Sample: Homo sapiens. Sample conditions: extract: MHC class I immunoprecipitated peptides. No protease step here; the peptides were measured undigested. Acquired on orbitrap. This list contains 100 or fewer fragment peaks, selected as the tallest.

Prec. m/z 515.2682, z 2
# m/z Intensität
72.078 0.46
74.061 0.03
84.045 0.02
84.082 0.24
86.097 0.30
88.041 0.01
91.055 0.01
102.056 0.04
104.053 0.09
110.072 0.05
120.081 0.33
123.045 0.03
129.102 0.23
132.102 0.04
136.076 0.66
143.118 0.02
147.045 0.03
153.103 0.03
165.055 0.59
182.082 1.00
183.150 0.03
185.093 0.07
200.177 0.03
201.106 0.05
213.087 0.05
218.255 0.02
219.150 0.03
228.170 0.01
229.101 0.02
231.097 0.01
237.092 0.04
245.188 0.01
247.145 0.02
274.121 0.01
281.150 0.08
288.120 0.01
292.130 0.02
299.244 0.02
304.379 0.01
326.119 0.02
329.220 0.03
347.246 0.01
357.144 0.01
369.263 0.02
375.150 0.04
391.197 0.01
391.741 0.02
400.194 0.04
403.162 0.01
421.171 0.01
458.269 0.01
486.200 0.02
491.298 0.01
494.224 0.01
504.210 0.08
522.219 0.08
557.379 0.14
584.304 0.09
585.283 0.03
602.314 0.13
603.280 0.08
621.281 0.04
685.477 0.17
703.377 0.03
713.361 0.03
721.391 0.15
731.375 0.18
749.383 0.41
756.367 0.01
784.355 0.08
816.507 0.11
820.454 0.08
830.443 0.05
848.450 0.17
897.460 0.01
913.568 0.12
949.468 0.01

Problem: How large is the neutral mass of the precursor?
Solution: 1028.522 Da; that is (m/z − 1.00728) times 2.

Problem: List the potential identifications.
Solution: KVTEGSFVY
Confidence: 99%
Other contenders: none found

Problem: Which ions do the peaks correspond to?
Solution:
* 182.082 = y1
* 281.150 = y2
* 228.170 = b2
* 329.220 = b3
* 602.314 = b6
* 749.383 = b7
* 848.450 = b8
* 784.355 = y7-H2O
* 584.304 = b6-H2O
* 585.283 = b6-NH3
* 731.375 = b7-H2O
* 830.443 = b8-H2O
* 200.177 = a2
* 721.391 = a7
* 820.454 = a8
* 219.150 = int. FV-CO
* 231.097 = int. TE
* 247.145 = int. FV
* 274.121 = int. GSF-H2O
* 288.120 = int. TEG
* 292.130 = int. GSF
* 375.150 = int. TEGS
* 391.197 = int. GSFV
* 421.171 = int. EGSF
* 74.061 = T immonium
* 84.045 = E-H2O immonium
* 84.082 = K-NH3 immonium
* 102.056 = E immonium
* 120.081 = F immonium
* 136.076 = Y immonium
Further peaks fit a co-eluting peptide: DPMKARVVL (2+, m/z 514.80): y1 132.102, b2 213.087, y5 557.379, y6 685.477, y7 816.507, y8 913.568